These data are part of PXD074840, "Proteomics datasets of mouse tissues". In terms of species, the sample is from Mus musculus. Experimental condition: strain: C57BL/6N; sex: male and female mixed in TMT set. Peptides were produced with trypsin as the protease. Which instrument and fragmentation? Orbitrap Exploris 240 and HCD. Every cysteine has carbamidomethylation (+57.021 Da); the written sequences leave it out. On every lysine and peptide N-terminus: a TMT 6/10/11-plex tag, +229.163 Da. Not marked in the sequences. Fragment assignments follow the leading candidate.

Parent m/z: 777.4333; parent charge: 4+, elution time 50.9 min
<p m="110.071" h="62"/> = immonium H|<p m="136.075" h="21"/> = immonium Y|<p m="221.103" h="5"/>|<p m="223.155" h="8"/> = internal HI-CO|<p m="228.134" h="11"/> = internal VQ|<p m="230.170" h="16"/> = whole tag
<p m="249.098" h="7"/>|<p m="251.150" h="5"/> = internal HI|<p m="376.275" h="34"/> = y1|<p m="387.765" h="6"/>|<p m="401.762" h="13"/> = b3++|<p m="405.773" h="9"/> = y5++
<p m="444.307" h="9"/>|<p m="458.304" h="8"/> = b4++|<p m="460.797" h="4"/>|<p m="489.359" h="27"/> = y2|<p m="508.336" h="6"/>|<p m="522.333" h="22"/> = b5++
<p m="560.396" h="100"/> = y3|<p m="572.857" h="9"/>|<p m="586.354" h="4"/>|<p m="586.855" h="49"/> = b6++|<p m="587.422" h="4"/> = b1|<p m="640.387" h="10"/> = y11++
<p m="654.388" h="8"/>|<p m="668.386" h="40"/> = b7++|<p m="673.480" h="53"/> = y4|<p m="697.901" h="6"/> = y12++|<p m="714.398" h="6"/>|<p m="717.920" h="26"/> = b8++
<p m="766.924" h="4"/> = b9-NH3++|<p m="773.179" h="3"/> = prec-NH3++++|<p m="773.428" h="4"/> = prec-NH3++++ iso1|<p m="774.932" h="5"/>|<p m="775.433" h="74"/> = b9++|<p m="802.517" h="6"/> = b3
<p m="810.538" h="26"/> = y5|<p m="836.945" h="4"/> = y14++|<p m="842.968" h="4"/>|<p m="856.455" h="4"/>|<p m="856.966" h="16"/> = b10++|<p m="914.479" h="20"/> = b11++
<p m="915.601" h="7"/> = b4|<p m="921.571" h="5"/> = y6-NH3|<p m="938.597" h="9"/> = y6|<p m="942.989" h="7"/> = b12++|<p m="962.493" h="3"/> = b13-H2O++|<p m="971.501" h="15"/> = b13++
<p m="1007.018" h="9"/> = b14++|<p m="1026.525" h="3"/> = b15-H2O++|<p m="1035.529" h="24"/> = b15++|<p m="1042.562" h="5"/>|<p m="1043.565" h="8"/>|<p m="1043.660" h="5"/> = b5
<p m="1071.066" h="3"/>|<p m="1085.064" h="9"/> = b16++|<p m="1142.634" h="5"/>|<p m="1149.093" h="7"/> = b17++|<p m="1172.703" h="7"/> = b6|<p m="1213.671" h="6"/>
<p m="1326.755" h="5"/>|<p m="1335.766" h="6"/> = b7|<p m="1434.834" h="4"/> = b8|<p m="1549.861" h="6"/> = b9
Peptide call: KSQIQEYVDYN[Deamidated]GGAGVQHIALK
ID confidence: high, 99%
Other contenders: none found
PTMs: deamidation on N11
Elemental formula: C131[13C]12H227N32[15N]3O41
Monoisotopic mass: 3105.7067 Da
Precursor mass error: -0.8 ppm
Backbone bonds with an ion: 20 of 21
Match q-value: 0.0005
From protein: 4-hydroxyphenylpyruvate dioxygenase (Hpd, P49429)
Location: 249-270
Neutral mass: 3105.704 Da